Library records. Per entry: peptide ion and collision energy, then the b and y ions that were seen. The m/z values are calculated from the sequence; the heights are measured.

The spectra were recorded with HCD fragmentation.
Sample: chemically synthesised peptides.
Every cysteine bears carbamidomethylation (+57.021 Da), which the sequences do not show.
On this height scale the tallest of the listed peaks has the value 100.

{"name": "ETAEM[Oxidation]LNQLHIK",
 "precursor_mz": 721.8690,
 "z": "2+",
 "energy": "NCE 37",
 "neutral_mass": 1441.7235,
 "masses": [1212.641,1141.603,1012.561,865.525,752.441,638.398,606.824,510.340,506.784,431.177,397.256,302.135,260.197,231.098,147.113],
 "heights": [6,9,17,56,68,21,3,36,6,11,100,16,50,19,47],
 "ann": ["y10","y9","y8","y7","y6","y5","y10++","y4","y8++","b4","y3","b3","y2","b2","y1"]}

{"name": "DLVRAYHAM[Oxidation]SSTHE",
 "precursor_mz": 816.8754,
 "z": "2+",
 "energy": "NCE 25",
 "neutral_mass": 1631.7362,
 "masses": [1348.631,1247.584,1149.463,1073.520,926.484,915.362,855.447,778.304,759.362,743.349,718.388,707.266,702.820,674.819,653.286,560.231,484.288,473.199,386.167,285.119,148.060],
 "heights": [21,6,6,13,16,9,27,29,59,100,20,11,8,14,6,16,9,12,18,61,7],
 "ann": ["b12","b11","y10","b9","b8","y8","b7","y7","y13++","b13++","b6","y6","y12++","b12++","y11++","y5","b4","y4","y3","y2","y1"]}

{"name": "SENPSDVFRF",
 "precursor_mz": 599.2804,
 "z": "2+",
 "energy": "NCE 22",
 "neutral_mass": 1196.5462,
 "masses": [1032.474,981.479,867.436,770.383,729.305,683.351,630.237,568.324,555.764,516.741,515.210,491.243,469.256,434.222,428.178,331.125,322.187,217.082,166.086],
 "heights": [1,35,100,9,3,5,2,6,2,6,1,68,10,19,1,29,4,37,3],
 "ann": ["b9","y8","y7","y6","b7","y5","b6","y4","y9++","b9++","b5","y8++","y3","y7++","b4","b3","y2","b2","y1"]}

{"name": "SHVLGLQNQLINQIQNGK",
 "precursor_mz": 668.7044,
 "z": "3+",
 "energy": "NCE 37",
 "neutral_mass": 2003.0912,
 "masses": [1203.684,1090.600,1027.589,977.516,914.505,849.458,801.421,735.415,687.378,607.356,559.320,494.272,489.262,446.236,437.251,425.233,368.211,324.167,318.177,304.182,225.098,204.134,147.113],
 "heights": [4,11,14,34,36,18,64,50,13,87,38,68,19,40,32,16,5,73,47,7,100,21,18],
 "ann": ["b11","b10","y9","b9","y8","b8","y7","b7","y6","b6","y5","b5","b9++","y4","b4","b8++","b7++","b3","y3","b6++","b2","y2","y1"]}

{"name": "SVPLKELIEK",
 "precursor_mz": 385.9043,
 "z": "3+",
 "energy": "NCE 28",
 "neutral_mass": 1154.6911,
 "masses": [872.545,759.461,631.366,502.324,485.303,436.776,389.239,380.234,276.155,187.108,147.113],
 "heights": [36,72,26,10,100,11,10,7,11,31,34],
 "ann": ["y7","y6","y5","y4","y8++","y7++","y3","y6++","y2","b2","y1"]}

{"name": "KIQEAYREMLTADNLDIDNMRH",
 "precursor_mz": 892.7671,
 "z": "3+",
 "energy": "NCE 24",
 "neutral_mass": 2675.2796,
 "masses": [1313.590,1274.600,1261.112,1242.553,1218.057,1154.028,1127.526,1089.507,1060.520,1013.483,1003.007,946.465,900.399,888.951,832.409,785.372,775.388,717.874,707.823,682.356,672.288,657.299,631.832,621.780,575.290,564.267,557.261,509.769,507.245,499.287,393.190,312.178,242.186,156.077],
 "heights": [13,29,23,16,39,23,26,23,19,19,35,74,100,87,61,58,65,42,16,39,39,10,52,10,16,26,39,6,10,6,10,6,13,71],
 "ann": ["y11","y21++","b21++","y10","y20++","y19++","y9","y18++","b18++","y8","b17++","b16++","y7","b15++","b14++","y6","b13++","b12++","y12++","b11++","y5","y11++","b10++","y10++","b9++","y9++","y4","b8++","y8++","b4","y6++","y2","b2","y1"]}

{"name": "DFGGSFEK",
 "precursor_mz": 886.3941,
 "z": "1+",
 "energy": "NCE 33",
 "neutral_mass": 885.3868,
 "masses": [771.367,624.299,567.277,510.256,464.178,423.224,377.146,320.124,263.103,147.113],
 "heights": [85,100,28,34,56,46,96,45,67,17],
 "ann": ["y7","y6","y5","y4","b5","y3","b4","b3","b2","y1"]}

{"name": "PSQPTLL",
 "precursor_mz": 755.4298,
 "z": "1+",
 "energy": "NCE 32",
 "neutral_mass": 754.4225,
 "masses": [624.335,511.251,443.286,410.203,346.234,313.151,245.186,185.092],
 "heights": [17,12,100,13,5,61,22,10],
 "ann": ["b6","b5","y4","b4","y3","b3","y2","b2"]}